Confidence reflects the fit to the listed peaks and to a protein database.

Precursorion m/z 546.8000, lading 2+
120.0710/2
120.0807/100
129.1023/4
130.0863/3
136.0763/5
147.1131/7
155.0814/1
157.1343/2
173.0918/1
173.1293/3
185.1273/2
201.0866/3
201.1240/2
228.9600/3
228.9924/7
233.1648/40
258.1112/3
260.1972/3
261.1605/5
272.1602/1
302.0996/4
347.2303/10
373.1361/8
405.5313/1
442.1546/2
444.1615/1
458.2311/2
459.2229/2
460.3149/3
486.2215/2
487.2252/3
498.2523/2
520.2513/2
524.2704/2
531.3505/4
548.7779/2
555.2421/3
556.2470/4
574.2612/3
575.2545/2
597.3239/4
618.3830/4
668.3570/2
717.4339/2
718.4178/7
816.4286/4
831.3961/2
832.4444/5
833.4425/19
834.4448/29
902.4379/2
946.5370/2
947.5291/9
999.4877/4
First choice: FLDGEAISIK - confident
Chemical formula: C50H81N11O16
Calculated monoisotopic mass: 1091.5863 Da
Precursor error: -0.8 ppm
Intensity explained: 60%
Cleavages seen: 6 of 9
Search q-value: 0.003
Precursor neutral mass: 1091.585 Da
Assignments: 120.0807 Imm-F, 129.1023 y1-H2O, 130.0863 y1-NH3, 147.1131 y1, 157.1343 internal AI-CO, 173.0918 internal EA-CO, 173.1293 internal IS-CO, 185.1273 internal AI, 201.0866 internal EA, 201.1240 internal IS, 233.1648 a2, 258.1112 internal GEA, 260.1972 y2, 261.1605 b2, 272.1602 internal AIS, 302.0996 internal DGE, 347.2303 y3, 373.1361 internal DGEA, 460.3149 y4, 531.3505 y5, 832.4444 y8

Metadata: The sample: organism: Metallosphaera javensis; material: whole cells; treatment: none (host monoculture). Proteins were digested with trypsin. Instrument: Orbitrap Exploris 480; fragmentation: HCD.